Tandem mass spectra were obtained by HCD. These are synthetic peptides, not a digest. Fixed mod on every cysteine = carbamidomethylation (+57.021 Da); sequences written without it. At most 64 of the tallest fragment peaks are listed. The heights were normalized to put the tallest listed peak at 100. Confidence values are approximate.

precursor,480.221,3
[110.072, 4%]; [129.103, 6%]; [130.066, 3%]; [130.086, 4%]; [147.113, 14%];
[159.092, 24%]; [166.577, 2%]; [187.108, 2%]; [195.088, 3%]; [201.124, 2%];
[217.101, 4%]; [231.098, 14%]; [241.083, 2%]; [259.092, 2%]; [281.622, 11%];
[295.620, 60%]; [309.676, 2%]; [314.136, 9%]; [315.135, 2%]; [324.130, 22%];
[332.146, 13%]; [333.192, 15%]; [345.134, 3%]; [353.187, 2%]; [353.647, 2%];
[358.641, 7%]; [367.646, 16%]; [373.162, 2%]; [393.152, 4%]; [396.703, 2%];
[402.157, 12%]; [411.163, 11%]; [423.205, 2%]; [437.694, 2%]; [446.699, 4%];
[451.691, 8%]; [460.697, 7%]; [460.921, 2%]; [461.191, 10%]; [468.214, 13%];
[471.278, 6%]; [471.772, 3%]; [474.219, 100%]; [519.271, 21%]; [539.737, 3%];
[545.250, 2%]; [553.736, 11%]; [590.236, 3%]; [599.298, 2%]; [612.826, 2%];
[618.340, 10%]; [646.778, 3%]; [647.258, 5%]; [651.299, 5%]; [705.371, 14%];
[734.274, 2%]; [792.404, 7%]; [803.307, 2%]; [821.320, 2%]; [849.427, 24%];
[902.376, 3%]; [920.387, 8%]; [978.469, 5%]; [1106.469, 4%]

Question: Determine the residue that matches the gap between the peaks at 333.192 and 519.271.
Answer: The distance between the peaks is 186.079, which fits the residue mass of tryptophan (W), 186.079.

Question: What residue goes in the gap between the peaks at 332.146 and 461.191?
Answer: The separation is 129.045, consistent with glutamate (E) at residue mass 129.043.

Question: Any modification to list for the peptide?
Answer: None to report.

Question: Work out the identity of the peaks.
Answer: 110.07 = H immonium, 129.10 = y1-H2O, 130.09 = y1-NH3, 147.11 = y1, 159.09 = W immonium, 166.58 = b3 2+, 187.11 = SV internal, 195.09 = b2, 231.10 = b4 2+, 241.08 = EE-H2O internal, 259.09 = EE internal, 295.62 = b5 2+, 309.68 = y4 2+, 314.14 = b3-H2O, 324.13 = b6 2+, 332.15 = b3, 333.19 = y2, 353.19 = y5 2+, 358.64 = b7-H2O 2+, 367.65 = b7 2+, 396.70 = y6 2+, 402.16 = b8-H2O 2+, 411.16 = b8 2+, 451.69 = b9-H2O 2+, 460.70 = b9 2+, 461.19 = b4, 474.22 = precursor-H2O 3+, 519.27 = y3, 545.25 = y9-H2O 2+, 553.74 = b10 2+, 590.24 = b5, 618.34 = y4, 646.78 = b11 2+, 647.26 = b6, 651.30 = y11 2+, 705.37 = y5, 792.40 = y6, 803.31 = b8-H2O, 821.32 = b8, 849.43 = y7, 902.38 = b9-H2O, 920.39 = b9, 978.47 = y8, 1106.47 = b10

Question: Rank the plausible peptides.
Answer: HGHEEGSSVWWK (0.99)